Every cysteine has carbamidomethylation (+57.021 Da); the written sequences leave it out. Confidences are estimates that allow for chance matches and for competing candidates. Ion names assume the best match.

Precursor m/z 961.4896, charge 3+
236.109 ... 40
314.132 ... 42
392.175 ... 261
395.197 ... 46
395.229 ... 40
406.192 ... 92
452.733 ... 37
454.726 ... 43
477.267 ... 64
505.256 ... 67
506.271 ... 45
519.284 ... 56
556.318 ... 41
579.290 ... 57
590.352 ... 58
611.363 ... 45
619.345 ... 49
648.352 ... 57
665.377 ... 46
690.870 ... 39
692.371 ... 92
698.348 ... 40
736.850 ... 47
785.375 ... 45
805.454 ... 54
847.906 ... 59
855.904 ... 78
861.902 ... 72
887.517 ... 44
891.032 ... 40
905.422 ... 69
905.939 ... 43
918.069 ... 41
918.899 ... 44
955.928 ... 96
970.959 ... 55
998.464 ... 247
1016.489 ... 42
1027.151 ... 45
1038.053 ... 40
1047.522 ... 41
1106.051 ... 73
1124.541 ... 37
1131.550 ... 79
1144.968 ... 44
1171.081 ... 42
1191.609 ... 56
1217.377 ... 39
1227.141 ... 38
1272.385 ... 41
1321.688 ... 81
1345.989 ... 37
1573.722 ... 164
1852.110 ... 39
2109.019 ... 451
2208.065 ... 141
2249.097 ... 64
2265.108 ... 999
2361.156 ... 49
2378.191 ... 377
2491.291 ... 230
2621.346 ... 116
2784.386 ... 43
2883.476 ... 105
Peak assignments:
internal PSE 314.132
b(3) 392.175
internal YEL 406.192
a(4) 477.267
b(4) 505.256
y(14) 2+ 855.904
b(8) 887.517
y(15) 2+ 905.422
y(17) 2+ 998.464
y(8) 1016.489
y(20)-NH3 2+ 1124.541
y(13) 1573.722
y(18) 2109.019
y(19) 2208.065
y(20) 2265.108
y(21)-NH3 2361.156
y(21) 2378.191
y(22) 2491.291
Matches:
  VYELLGVLGEVHPSEMINHSENLFR: good
Elemental formula: C129H200N34O39S
Precursor mass error: +1.3 ppm
Share of listed intensity explained: 59%
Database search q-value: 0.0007
From protein: DNA-dependent protein kinase catalytic subunit (Prkdc, P97313)
Taxon: Mus musculus
Residues the ladder does not order: V1-E3, G9-E10, P13-I17, N18-R25

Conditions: organism=Mus musculus. Experimental condition: material: sperm from caudal epididymis; time: 8 weeks old; multiplexed genotypes: Tmem232 knockout and wild type. Digest: trypsin. The peptides were measured on timsTOF Pro. Note that fragments of known charge are reported as if singly charged.